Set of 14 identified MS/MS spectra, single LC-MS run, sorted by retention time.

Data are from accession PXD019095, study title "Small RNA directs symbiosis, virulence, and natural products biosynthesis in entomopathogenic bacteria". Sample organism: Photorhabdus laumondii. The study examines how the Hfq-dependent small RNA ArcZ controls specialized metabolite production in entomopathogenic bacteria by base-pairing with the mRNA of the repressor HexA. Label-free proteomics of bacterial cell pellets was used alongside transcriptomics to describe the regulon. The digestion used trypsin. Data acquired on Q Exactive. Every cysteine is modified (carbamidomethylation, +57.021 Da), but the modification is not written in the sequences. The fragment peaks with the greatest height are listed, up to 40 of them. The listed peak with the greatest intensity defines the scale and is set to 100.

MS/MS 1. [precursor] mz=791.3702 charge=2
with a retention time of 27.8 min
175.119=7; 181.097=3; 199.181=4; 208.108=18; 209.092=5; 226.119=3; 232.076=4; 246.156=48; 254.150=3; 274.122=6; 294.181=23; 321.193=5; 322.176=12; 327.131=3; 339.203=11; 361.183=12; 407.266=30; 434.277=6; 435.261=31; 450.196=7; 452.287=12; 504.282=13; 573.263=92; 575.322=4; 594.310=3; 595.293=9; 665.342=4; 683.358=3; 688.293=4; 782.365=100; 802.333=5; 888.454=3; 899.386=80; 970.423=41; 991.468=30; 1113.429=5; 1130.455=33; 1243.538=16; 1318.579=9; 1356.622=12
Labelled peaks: 175.12 [y_1], 208.11 [b_2-H2O], 209.09 [b_2-NH3], 226.12 [b_2], 232.08 [int(CA)], 246.16 [y_2], 274.12 [int(LC)], 321.19 [b_3-H2O], 322.18 [b_3-NH3], 327.13 [int(PND)], 339.20 [b_3], 361.18 [y_3], 434.28 [b_4-H2O], 435.26 [b_4-NH3], 450.20 [y_8++], 452.29 [b_4], 573.26 [y_5], 594.31 [b_5-H2O], 595.29 [b_5-NH3], 665.34 [b_6-H2O], 683.36 [b_6], 688.29 [y_6], 782.37 [precursor-H2O++], 802.33 [y_7], 899.39 [y_8], 970.42 [y_9], 991.47 [b_9-H2O], 1113.43 [y_10-NH3], 1130.46 [y_10], 1243.54 [y_11], 1318.58 [b_12-H2O], 1356.62 [y_12]
Proposed sequence: QPILCAPNDPDDAR
Estimated confidence: 99%
Cleavages seen: 11 of 13
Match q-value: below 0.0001
Residues the ladder does not order: Q1-P2, P10-D11

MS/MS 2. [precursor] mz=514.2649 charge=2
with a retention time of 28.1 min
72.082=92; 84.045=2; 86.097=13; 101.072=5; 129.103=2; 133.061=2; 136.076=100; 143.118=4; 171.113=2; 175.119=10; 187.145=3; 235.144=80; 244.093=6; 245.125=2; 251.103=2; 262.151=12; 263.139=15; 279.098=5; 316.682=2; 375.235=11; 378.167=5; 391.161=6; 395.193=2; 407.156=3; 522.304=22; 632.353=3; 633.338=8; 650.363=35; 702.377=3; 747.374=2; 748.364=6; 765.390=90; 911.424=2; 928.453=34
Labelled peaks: 72.08 [immonium V], 84.05 [immonium Q-NH3], 86.10 [immonium L/I], 101.07 [immonium Q], 136.08 [immonium Y], 175.12 [y_1], 235.14 [a_2], 244.09 [int(DQ)], 251.10 [int(YD-CO)], 262.15 [y_2], 263.14 [b_2], 279.10 [int(YD)], 316.68 [y_5-H2O++], 375.24 [y_3], 378.17 [b_3], 391.16 [int(DQF)], 407.16 [int(YDQ)], 522.30 [y_4], 632.35 [y_5-H2O], 633.34 [y_5-NH3], 650.36 [y_5], 747.37 [y_6-H2O], 748.36 [b_6-H2O], 765.39 [y_6], 911.42 [y_7-NH3], 928.45 [y_7]
Proposed sequence: VYDQFISR
Estimated confidence: 99%
Cleavages seen: 7 of 7
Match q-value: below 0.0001
Residues the ladder does not order: none

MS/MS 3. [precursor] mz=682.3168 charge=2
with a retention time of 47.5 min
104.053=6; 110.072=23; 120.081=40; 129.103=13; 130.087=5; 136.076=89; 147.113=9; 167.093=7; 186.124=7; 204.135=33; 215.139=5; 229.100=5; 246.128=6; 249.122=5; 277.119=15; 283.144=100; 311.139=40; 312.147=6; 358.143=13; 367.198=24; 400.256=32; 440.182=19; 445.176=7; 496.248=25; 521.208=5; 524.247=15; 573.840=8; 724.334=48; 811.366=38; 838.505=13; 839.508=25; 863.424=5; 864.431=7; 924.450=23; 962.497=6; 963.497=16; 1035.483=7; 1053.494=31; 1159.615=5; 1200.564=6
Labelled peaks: 104.05 [immonium M], 120.08 [immonium F], 129.10 [y_1-H2O], 130.09 [y_1-NH3], 136.08 [immonium Y], 147.11 [y_1], 186.12 [y_2-H2O], 204.14 [y_2], 229.10 [int(PM)], 249.12 [int(FE-CO)], 277.12 [int(FE)], 283.14 [a_2], 311.14 [b_2], 312.15 [b_2 M+1], 358.14 [int(PME)], 367.20 [y_3], 440.18 [b_3], 445.18 [int(SPME)], 521.21 [int(PMEY)], 724.33 [y_6], 811.37 [y_7], 924.45 [y_8], 1035.48 [y_9-H2O], 1053.49 [y_9], 1200.56 [y_10]
Proposed sequence: YFELSPMEYGK
Estimated confidence: 99%
Cleavages seen: 8 of 10
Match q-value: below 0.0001
Residues the ladder does not order: P6-E8

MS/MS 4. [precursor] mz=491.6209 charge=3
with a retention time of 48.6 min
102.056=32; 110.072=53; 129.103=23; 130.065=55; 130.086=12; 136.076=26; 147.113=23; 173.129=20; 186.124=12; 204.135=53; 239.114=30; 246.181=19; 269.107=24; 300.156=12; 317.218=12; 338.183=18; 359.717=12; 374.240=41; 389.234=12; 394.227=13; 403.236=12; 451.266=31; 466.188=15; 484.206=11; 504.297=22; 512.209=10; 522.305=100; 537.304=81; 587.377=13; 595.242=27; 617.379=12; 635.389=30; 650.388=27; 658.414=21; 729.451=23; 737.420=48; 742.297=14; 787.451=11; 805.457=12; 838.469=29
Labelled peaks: 110.07 [immonium H], 129.10 [y_1-H2O], 130.09 [y_1-NH3], 136.08 [immonium Y], 147.11 [y_1], 186.12 [y_2-H2O], 204.14 [y_2], 239.11 [b_2], 317.22 [y_3], 338.18 [b_3], 359.72 [b_7-H2O++], 374.24 [y_4], 403.24 [b_8-H2O++], 451.27 [b_4], 504.30 [b_5-H2O], 522.31 [b_5], 537.30 [y_5], 617.38 [b_6-H2O], 635.39 [b_6], 650.39 [y_6], 737.42 [y_7], 805.46 [b_8-H2O], 838.47 [y_8]
Proposed sequence: HTVIALTSIYGIGK
Estimated confidence: 99%
Cleavages seen: 12 of 13
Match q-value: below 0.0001
Residues the ladder does not order: H1-T2
Likely interfering peptide: HMGWTEAADLIVK/3 at m/z 490.92, with 246.18 [y_2], 269.11 [b_2], 512.21 [b_4], 587.38 [y_5], 658.41 [y_6], 729.45 [y_7], 742.30 [b_6]

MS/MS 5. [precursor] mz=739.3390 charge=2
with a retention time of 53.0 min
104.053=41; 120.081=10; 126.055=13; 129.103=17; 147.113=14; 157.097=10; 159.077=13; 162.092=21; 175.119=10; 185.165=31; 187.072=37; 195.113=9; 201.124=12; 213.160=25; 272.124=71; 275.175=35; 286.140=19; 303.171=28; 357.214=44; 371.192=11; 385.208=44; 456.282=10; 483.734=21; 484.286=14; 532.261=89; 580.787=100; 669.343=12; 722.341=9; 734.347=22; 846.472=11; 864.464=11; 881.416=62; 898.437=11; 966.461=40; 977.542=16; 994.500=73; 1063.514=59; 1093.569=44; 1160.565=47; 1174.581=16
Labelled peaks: 104.05 [immonium M], 120.08 [immonium F], 129.10 [y_1-H2O], 147.11 [y_1], 159.08 [a_2], 187.07 [b_2], 195.11 [int(PP)], 201.12 [int(LS)], 483.73 [y_8++], 532.26 [y_9++], 580.79 [y_10++], 722.34 [y_6], 966.46 [y_8], 1063.51 [y_9], 1160.57 [y_10]
Proposed sequence: GEMPPPFLSEMDK
Estimated confidence: 99%
Cleavages seen: 6 of 12
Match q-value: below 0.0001
Residues the ladder does not order: G1-E2, P6-F7, L8-D12

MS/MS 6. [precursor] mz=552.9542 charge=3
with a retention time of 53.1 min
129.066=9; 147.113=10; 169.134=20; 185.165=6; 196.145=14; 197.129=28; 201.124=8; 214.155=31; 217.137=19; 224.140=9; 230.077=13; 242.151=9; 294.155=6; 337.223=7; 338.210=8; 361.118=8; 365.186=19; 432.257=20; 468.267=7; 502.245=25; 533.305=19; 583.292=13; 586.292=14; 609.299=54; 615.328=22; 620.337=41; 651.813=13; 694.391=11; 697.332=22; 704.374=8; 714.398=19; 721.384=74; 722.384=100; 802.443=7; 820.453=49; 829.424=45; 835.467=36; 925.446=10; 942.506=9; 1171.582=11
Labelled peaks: 147.11 [y_1], 214.16 [a_2], 224.14 [b_2-H2O], 242.15 [b_2], 337.22 [b_3-H2O], 338.21 [b_3-NH3], 361.12 [int(MDN)], 365.19 [y_3], 468.27 [b_4-H2O], 502.25 [y_4], 583.29 [b_5-H2O], 586.29 [y_10++], 615.33 [y_5], 651.81 [y_11++], 697.33 [b_6-H2O], 714.40 [y_6], 829.42 [y_7], 925.45 [b_8-H2O], 942.51 [y_8], 1171.58 [y_10]
Proposed sequence: QILMDNLDVLHSMK
Estimated confidence: 99%
Cleavages seen: 10 of 13
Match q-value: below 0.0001
Residues the ladder does not order: Q1-I2, D5-N6, S12-M13
Likely interfering peptide: HGVSLDIIVTSTGLSR/3 at m/z 552.31, with 294.16 [b_3], 432.26 [y_4], 533.31 [y_5], 609.30 [b_6], 620.34 [y_6], 721.38 [y_7], 722.38 [b_7], 820.45 [y_8], 835.47 [b_8]

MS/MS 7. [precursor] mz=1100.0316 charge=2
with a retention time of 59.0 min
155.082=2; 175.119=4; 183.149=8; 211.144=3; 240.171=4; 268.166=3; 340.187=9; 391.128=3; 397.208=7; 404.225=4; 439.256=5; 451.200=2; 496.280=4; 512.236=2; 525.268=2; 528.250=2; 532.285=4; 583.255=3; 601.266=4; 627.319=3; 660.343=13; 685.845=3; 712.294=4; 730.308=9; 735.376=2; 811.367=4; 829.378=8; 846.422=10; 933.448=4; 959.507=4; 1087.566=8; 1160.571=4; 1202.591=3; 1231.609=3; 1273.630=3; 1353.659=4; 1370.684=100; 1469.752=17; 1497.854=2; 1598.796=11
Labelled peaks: 155.08 [int(GP)], 175.12 [y_1], 183.15 [int(PI-CO)], 211.14 [int(PI)], 268.17 [int(GPI)], 340.19 [int(PIE)], 391.13 [b_4], 397.21 [int(GPIE)], 404.23 [y_3], 439.26 [int(PIEV)], 525.27 [int(PADQL)], 532.29 [y_4], 583.26 [b_6-H2O], 601.27 [b_6], 660.34 [y_6], 685.85 [y_12++], 712.29 [b_7-H2O], 730.31 [b_7], 735.38 [y_13++], 811.37 [b_8-H2O], 829.38 [b_8], 846.42 [y_7], 959.51 [y_8], 1087.57 [y_9], 1202.59 [y_10], 1273.63 [y_11], 1370.68 [y_12], 1469.75 [y_13], 1598.80 [y_14]
Proposed sequence: DSMGPIEVPADQLWGAQTQR
Estimated confidence: 99%
Cleavages seen: 13 of 19
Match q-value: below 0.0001
Residues the ladder does not order: D1-G4, P5-I6, G15-A16, T18-Q19

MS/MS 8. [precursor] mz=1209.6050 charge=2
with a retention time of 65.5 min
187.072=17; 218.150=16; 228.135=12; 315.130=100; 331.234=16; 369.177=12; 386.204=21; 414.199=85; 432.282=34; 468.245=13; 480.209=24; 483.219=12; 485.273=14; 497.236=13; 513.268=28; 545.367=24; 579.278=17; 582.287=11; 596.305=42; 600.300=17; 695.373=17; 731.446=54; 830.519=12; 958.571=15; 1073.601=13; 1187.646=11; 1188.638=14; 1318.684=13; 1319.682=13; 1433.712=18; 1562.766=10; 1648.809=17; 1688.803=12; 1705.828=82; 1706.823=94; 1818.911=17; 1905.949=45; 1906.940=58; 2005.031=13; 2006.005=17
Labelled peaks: 187.07 [b_2], 218.15 [y_2], 228.14 [int(QV)], 315.13 [b_3], 331.23 [y_3], 386.20 [a_4], 414.20 [b_4], 432.28 [y_4], 485.27 [a_5], 513.27 [b_5], 545.37 [y_5], 582.29 [b_6-H2O], 600.30 [b_6], 695.37 [b_7-H2O], 731.45 [y_6], 830.52 [y_7], 958.57 [y_8], 1073.60 [y_9], 1187.65 [y_10], 1188.64 [y_10 M+1], 1318.68 [y_11], 1319.68 [y_11 M+1], 1433.71 [y_12], 1648.81 [y_14], 1688.80 [y_15-NH3], 1705.83 [y_15], 1706.82 [y_15 M+1], 1818.91 [y_16], 1905.95 [y_17], 1906.94 [y_17 M+1]
Proposed sequence: GEQVVSIGSQDMNDQVWLTLAK
Estimated confidence: 99%
Cleavages seen: 18 of 21
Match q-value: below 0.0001
Residues the ladder does not order: G1-E2, S9-Q10, A21-K22

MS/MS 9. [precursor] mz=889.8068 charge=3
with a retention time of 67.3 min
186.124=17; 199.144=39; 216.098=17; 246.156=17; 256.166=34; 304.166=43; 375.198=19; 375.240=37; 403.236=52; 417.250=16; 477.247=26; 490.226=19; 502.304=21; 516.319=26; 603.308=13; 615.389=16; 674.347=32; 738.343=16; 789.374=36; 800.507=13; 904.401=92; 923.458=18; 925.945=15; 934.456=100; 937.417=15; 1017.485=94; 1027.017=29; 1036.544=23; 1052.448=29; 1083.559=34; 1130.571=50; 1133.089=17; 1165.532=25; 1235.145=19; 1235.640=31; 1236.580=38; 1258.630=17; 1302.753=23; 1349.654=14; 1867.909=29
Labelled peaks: 186.12 [int(GK)], 199.14 [b_2], 246.16 [y_2], 256.17 [b_3], 304.17 [int(VGF)], 375.20 [y_3], 375.24 [a_4], 403.24 [b_4], 417.25 [int(GFVL)], 490.23 [y_4], 502.30 [b_5], 603.31 [y_5], 615.39 [b_6], 674.35 [y_6], 789.37 [y_7], 800.51 [b_8], 904.40 [y_8], 925.95 [y_17-NH3++], 934.46 [y_17++], 1017.49 [y_9], 1027.02 [y_19++], 1083.56 [y_20++], 1130.57 [y_10], 1133.09 [y_21++], 1235.15 [y_23++], 1235.64 [y_23++ M+1], 1258.63 [y_11], 1867.91 [y_17]
Proposed sequence: VVGFVLGKPPASEQQLIDDAIDEAR
Estimated confidence: 99%
Cleavages seen: 16 of 24
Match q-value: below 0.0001
Residues the ladder does not order: G7-K8, P9-Q14, A24-R25

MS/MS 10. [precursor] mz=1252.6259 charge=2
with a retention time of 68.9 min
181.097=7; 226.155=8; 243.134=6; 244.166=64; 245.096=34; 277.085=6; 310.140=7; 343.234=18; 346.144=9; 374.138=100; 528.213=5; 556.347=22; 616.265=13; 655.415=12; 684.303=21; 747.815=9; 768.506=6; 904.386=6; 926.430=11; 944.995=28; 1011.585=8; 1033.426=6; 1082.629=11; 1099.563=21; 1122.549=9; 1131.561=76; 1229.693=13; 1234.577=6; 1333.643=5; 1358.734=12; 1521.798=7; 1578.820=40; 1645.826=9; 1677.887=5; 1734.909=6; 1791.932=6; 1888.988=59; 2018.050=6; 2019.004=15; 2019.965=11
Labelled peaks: 226.16 [y_2-H2O], 243.13 [b_2], 244.17 [y_2], 245.10 [int(PM[Oxidation])], 277.09 [int(M[Oxidation]E)], 343.23 [y_3], 374.14 [int(EPM[Oxidation])], 528.21 [int(PM[Oxidation]EPG)], 556.35 [y_6], 616.27 [b_5], 655.42 [y_7], 768.51 [y_8], 926.43 [b_9], 945.00 [y_19++], 1011.59 [y_10], 1082.63 [y_11], 1099.56 [y_22-CH4SO++], 1122.55 [y_22-H2O++], 1131.56 [y_22++], 1229.69 [y_12], 1358.73 [y_13], 1521.80 [y_14], 1578.82 [y_15], 1677.89 [y_16], 1734.91 [y_17], 1791.93 [y_18], 1888.99 [y_19]
Proposed sequence: IEPM[Oxidation]EPGGVGYEFANEIVGGVVPK
Estimated confidence: 99%
Cleavages seen: 16 of 23
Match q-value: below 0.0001
Residues the ladder does not order: I1-E2, P3-E5, N15-E16, G19-V21, P23-K24

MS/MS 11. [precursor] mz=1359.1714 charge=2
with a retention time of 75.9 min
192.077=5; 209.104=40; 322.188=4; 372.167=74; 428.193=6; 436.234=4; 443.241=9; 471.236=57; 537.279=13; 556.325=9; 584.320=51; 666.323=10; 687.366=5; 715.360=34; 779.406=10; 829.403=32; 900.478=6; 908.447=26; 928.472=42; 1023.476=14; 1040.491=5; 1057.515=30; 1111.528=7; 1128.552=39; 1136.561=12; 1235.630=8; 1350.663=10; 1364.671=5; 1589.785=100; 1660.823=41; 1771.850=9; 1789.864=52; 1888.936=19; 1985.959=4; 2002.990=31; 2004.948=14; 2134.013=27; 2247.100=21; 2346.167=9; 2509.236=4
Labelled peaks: 209.10 [b_2], 322.19 [y_2], 372.17 [b_3], 436.23 [y_3], 443.24 [a_4], 471.24 [b_4], 537.28 [y_4], 556.33 [a_5], 584.32 [b_5], 666.32 [y_5], 687.37 [a_6], 715.36 [b_6], 779.41 [y_6], 829.40 [b_7], 900.48 [a_8], 908.45 [y_7], 928.47 [b_8], 1023.48 [y_8], 1040.49 [b_9-NH3], 1057.52 [b_9], 1111.53 [b_10-NH3], 1128.55 [b_10], 1136.56 [y_9], 1235.63 [y_10], 1350.66 [precursor-NH3++], 1364.67 [y_11], 1589.79 [y_13], 1660.82 [y_14], 1771.85 [y_15-H2O], 1789.86 [y_15], 1888.94 [y_16], 1985.96 [y_17-NH3], 2002.99 [y_17], 2134.01 [y_18], 2247.10 [y_19], 2346.17 [y_20], 2509.24 [y_21]
Proposed sequence: AHYVLMNVEAPQEVIDELETNFR
Estimated confidence: 99%
Cleavages seen: 19 of 22
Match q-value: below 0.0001
Residues the ladder does not order: A1-H2, P11-Q12, F22-R23

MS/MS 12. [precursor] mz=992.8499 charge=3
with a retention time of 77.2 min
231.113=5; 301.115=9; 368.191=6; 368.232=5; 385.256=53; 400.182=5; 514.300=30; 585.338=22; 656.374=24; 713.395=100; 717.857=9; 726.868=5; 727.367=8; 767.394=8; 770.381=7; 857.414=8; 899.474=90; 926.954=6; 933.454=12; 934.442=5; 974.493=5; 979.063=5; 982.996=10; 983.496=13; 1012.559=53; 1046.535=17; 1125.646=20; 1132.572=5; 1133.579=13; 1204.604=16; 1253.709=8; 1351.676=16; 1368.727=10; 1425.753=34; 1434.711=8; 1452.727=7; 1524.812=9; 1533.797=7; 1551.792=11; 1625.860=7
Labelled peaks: 301.12 [int(GDQ)], 368.23 [y_3-NH3], 385.26 [y_3], 400.18 [int(VGDQ)], 514.30 [y_4], 585.34 [y_5], 656.37 [y_6], 713.40 [y_7], 717.86 [b_13-H2O++], 726.87 [b_13++], 727.37 [b_13++ M+1], 767.39 [b_14-H2O++], 770.38 [b_7], 899.47 [y_8], 933.45 [b_8], 934.44 [b_8 M+1], 974.49 [b_18-NH3++], 983.00 [b_18++], 983.50 [b_18++ M+1], 1012.56 [y_9], 1046.54 [b_9], 1125.65 [y_10], 1132.57 [b_20++], 1133.58 [b_10], 1204.60 [b_11], 1253.71 [y_11], 1351.68 [b_12], 1368.73 [y_12], 1425.75 [y_13], 1434.71 [b_13-H2O], 1452.73 [b_13], 1524.81 [y_14], 1533.80 [b_14-H2O], 1551.79 [b_14], 1625.86 [y_15]
Proposed sequence: KLNMGPEYLSAFTVGDQLLWGAAEPLR
Estimated confidence: 99%
Cleavages seen: 18 of 26
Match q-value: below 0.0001
Residues the ladder does not order: K1-E7, P25-R27

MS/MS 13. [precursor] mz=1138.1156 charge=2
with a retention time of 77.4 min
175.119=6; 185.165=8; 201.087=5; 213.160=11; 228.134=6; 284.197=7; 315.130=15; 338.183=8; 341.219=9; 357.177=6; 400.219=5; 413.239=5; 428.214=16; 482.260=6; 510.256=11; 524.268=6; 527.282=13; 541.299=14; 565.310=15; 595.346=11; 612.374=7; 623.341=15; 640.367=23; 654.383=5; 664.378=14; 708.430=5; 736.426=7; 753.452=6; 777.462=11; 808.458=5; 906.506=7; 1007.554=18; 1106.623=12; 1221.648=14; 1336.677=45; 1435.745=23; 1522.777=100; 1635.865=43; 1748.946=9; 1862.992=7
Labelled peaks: 175.12 [y_1], 185.17 [a_2], 201.09 [int(AE)], 213.16 [b_2], 228.13 [int(NL)], 284.20 [b_3], 315.13 [int(AEN)], 338.18 [y_2], 341.22 [int(NLI)], 357.18 [int(ENL)], 413.24 [b_4], 428.21 [int(AENL)], 510.26 [b_5-NH3], 527.28 [b_5], 565.31 [y_4], 612.37 [a_6], 623.34 [b_6-NH3], 640.37 [b_6], 664.38 [y_5], 736.43 [b_7-NH3], 753.45 [b_7], 777.46 [y_6], 906.51 [y_7], 1007.55 [y_8], 1106.62 [y_9], 1221.65 [y_10], 1336.68 [y_11], 1435.75 [y_12], 1522.78 [y_13], 1635.87 [y_14], 1748.95 [y_15], 1862.99 [y_16]
Proposed sequence: LVAENLISVDDVTEIVNLYR
Estimated confidence: 99%
Cleavages seen: 17 of 19
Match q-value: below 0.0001
Residues the ladder does not order: L1-V2, N17-L18

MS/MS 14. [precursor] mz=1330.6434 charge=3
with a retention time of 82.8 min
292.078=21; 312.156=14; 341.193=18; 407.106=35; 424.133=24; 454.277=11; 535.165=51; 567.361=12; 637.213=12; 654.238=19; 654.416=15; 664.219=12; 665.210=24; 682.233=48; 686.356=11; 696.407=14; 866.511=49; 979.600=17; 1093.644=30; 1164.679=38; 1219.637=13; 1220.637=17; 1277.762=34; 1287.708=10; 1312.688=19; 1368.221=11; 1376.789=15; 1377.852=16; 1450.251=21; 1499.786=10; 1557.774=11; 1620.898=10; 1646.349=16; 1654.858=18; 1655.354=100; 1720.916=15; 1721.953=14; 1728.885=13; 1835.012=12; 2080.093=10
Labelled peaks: 292.08 [b_2], 312.16 [int(PVD)], 341.19 [y_3], 407.11 [b_3], 454.28 [y_4], 535.17 [b_4], 567.36 [y_5], 654.24 [a_5], 664.22 [b_5-H2O], 665.21 [b_5-NH3], 682.23 [b_5], 686.36 [int(PVDVFQ)], 696.41 [y_6], 866.51 [y_8], 979.60 [y_9], 1093.64 [y_10], 1164.68 [y_11], 1219.64 [y_23++], 1277.76 [y_12], 1646.35 [y_32-NH3++], 1654.86 [y_32++], 1835.01 [y_17], 2080.09 [y_19]
Proposed sequence: CMDQFPVDVFQGGAGTSLNMNTNEVLANIGLELLGHK
Estimated confidence: 99%
Cleavages seen: 16 of 36
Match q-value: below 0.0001
Residues the ladder does not order: C1-M2, P6-A14, G15-L18, N19-M20, N21-V25, G30-L31, G35-K37